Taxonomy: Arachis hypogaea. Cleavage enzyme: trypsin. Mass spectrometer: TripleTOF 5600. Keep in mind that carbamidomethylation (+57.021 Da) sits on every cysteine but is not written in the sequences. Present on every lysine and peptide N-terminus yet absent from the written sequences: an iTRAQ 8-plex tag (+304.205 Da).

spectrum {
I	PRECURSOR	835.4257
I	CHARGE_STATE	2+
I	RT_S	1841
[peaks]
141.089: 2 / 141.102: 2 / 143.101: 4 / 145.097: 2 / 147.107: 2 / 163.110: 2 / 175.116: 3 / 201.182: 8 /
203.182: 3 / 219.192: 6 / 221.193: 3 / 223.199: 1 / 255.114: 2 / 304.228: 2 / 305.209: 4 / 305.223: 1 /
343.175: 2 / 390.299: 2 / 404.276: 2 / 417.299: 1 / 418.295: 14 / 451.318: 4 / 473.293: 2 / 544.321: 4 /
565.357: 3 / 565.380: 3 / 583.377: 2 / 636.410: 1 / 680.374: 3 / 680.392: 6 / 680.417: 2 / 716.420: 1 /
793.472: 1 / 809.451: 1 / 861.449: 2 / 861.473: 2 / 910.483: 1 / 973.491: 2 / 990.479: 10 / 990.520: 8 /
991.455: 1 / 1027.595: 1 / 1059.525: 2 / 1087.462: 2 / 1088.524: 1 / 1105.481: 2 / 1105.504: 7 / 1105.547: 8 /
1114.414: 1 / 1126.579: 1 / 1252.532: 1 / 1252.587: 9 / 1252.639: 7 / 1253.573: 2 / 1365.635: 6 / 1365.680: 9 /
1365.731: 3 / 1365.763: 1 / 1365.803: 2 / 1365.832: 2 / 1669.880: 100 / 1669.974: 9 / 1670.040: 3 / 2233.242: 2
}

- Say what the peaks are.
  [(175.116, "y1 +R"), (544.321, "y6"), (861.449, "y9 +TSE"), (990.479, "y10 +E"), (1105.504, "y11 +N(deam)"), (1252.587, "y12 +F"), (418.295, "b1 +L"), (565.357, "b2 +F"), (680.392, "b3 +N(deam)"), (910.483, "b5 +ET"), (1126.579, "b7 +SE"), (343.175, "y4-17"), (390.299, "a1")]

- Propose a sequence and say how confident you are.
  {"LFN(deam)ETSEALGGAR": "99%"}

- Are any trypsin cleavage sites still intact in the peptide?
  No missed cleavages.

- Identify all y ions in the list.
  y1, y6, y9, y10, y11 and y12.

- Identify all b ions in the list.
  b1, b2, b3, b5 and b7.